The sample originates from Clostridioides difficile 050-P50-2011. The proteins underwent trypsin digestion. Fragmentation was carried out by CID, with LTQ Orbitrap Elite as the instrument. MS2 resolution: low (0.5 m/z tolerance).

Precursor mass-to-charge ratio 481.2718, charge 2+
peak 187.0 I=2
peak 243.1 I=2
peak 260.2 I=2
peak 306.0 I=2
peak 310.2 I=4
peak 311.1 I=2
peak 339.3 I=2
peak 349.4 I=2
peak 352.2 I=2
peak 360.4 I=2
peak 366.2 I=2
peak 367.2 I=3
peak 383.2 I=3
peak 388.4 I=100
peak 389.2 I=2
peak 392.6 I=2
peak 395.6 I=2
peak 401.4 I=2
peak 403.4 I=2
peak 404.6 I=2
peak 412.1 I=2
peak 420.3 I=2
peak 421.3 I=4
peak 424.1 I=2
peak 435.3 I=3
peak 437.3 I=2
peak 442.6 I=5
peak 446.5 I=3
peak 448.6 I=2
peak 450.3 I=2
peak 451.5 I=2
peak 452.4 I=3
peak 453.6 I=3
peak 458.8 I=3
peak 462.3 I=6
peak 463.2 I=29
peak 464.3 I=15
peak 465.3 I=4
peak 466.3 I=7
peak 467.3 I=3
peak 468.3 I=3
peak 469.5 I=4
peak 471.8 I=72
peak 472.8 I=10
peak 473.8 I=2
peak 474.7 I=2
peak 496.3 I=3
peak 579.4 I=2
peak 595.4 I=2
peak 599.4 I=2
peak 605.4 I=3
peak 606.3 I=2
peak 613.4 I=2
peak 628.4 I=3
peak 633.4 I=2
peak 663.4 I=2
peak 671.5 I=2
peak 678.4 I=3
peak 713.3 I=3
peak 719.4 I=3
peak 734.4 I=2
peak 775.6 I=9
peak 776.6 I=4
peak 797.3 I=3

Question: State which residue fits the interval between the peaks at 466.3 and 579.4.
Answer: The separation is 113.1, consistent with leucine or isoleucine (L/I) at residue mass 113.1.

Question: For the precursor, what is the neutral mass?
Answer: 960.529 Da, calculated as (m/z − 1.00728) × 2.

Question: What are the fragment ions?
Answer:
m/z 367.2: y3 +YGK
m/z 466.3: y4 +V
m/z 579.4: y5 +I
m/z 678.4: y6 +V
m/z 775.6: y7 +P
m/z 388.4: y7²⁺
m/z 187.0: b2 +DA
m/z 383.2: b4 +PV
m/z 496.3: b5 +I
m/z 595.4: b6 +V
m/z 468.3: a5
m/z 471.8: p-H2O²⁺
m/z 467.3: y4 iso1
m/z 776.6: y7 iso1

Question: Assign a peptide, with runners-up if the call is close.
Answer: DAPVIVYGK
Confidence: firm, 98%

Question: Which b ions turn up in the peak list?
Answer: b2, b4, b5 and b6.

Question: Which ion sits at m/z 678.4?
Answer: The ion y6 gives the peak at m/z 678.4; it corresponds to the last 6 residues (VIVYGK), charge 1+.

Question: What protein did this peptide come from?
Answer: Vancomycin resistance protein, vanW family (SAMEA1402366_00956, A0AB74R0P6), residues 280 to 288; the same sequence is also encoded elsewhere (other genes: 6).